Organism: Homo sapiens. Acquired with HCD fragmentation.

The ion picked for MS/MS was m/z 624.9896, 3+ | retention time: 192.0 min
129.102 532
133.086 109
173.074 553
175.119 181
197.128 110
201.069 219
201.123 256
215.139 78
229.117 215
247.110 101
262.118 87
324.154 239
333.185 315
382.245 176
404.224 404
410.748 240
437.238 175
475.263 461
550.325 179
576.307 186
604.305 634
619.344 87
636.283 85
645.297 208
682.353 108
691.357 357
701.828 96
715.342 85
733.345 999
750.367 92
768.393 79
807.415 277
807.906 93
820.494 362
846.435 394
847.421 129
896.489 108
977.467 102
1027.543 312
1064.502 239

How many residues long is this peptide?
Peptide length = 17 residues.

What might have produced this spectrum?
MKPPEILSMIEEAAGTR
P(correct): 99%

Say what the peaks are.
175.119	y1
201.123	int. LS
324.154	int. PPE
333.185	y3
404.224	y4
437.238	int. PPEI
475.263	y5
550.325	int. PPEIL
604.305	y6
715.342	y7-18
733.345	y7
750.367	y14-17^2
807.415	y15^2
846.435	y8
896.489	b8
977.467	y9
1027.543	b9
1064.502	y10

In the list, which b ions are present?
b8 and b9.

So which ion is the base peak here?
The m/z 733.345 peak is y7, meaning the last 7 residues (EEAAGTR), charge 1+.

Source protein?
Structural maintenance of chromosomes protein 2 (SMC2, O95347), residues 156 to 172.

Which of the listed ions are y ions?
y1, y3, y4, y5, y6, y7, y8, y9, y10 and y15.